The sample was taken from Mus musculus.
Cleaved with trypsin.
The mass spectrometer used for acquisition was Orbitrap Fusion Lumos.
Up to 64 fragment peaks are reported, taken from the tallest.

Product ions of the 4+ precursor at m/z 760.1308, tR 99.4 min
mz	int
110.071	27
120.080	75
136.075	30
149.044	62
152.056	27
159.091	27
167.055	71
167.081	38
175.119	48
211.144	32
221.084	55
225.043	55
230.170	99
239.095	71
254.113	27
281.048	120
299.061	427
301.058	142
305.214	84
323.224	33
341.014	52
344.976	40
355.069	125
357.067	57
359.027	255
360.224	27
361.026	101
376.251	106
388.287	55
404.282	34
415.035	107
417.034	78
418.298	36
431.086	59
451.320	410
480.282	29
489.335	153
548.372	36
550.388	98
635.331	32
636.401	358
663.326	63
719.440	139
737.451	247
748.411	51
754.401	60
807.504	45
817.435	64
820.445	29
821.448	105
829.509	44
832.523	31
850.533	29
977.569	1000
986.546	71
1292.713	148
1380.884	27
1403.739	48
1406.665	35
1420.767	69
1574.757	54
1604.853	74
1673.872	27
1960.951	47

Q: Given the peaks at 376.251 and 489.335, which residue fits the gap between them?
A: Delta = 113.084; match: leucine or isoleucine (L/I) (residue mass 113.084).

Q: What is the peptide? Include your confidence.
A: [+304.2071]-ALFTLEDGDS[+79.9663]PSQSLDPGESK[+304.2071]R
How sure: 99%

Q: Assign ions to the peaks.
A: 120.080 (F immonium) | 175.119 (y1) | 305.214 (tag ion) | 376.251 (b1) | 480.282 (y6-H2O++) | 489.335 (b2) | 636.401 (b3) | 719.440 (b4-H2O) | 737.451 (b4) | 754.401 (y11++) | 832.523 (b5-H2O) | 850.533 (b5) | 977.569 (y6) | 1292.713 (y9) | 1403.739 (y10-NH3) | 1420.767 (y10) | 1604.853 (y12) | 1673.872 (y13-H3PO4) | 1960.951 (y16-H3PO4)